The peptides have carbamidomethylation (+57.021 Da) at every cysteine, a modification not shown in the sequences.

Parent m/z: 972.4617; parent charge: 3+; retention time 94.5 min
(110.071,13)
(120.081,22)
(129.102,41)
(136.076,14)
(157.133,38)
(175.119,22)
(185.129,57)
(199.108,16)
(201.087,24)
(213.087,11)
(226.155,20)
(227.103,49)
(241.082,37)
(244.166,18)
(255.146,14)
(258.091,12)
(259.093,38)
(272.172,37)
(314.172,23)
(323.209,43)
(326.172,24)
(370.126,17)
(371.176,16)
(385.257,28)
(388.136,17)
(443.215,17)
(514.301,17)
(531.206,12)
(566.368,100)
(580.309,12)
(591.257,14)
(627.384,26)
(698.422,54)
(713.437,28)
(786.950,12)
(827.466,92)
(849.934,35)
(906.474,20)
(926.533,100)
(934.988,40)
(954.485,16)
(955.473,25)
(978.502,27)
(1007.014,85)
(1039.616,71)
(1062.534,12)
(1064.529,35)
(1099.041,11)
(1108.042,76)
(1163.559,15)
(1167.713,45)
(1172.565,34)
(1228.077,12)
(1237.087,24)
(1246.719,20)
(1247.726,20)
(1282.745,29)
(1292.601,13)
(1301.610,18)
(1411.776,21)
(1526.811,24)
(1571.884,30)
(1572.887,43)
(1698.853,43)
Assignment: LAEEEESDGSGLGDDEDKLVEALELPR (firm, 99%)
Error: +2.2 ppm; Intensity explained: 68%; Bonds covered: 24 of 26; Protein's organism: Toxoplasma gondii; Neutral mass: 2914.363 Da; Residues whose order the peaks leave open: L1-A2, G13-D14
Fragment annotation: y8 at 926.533; y7 at 827.466; y19(2+) at 1007.014; y21(2+) at 1108.042; y9 at 1039.616; b2 at 185.129; y6 at 698.422; y10 at 1167.713; y15 at 1698.853; y17(2+) at 934.988; a2 at 157.133; internal EE at 259.093; y2 at 272.172; internal EE-H2O at 241.082; y15(2+) at 849.934; y20(2+) at 1064.529; y22(2+) at 1172.565; y11 at 1282.745; y3 at 385.257; y18(2+) at 978.502; y5 at 627.384; y13 at 1526.811; y23(2+) at 1237.087; internal AE at 201.087; b3 at 314.172; y1 at 175.119; y12 at 1411.776; y16(2+) at 906.474; y24(2+) at 1301.610; internal EEE at 388.136; internal EEE-H2O at 370.126; y4 at 514.301; b4 at 443.215; y22-H2O(2+) at 1163.559; y2-NH3 at 255.146; y24-H2O(2+) at 1292.601; y23-H2O(2+) at 1228.077; y21-H2O(2+) at 1099.041

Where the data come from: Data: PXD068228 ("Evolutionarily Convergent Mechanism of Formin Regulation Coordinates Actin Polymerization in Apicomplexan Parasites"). Origin (species): Toxoplasma gondii ME49. Sample details: strain: ME49; extract: in-gel tryptic digest. Protease used: trypsin. The peptides were measured on Orbitrap Eclipse.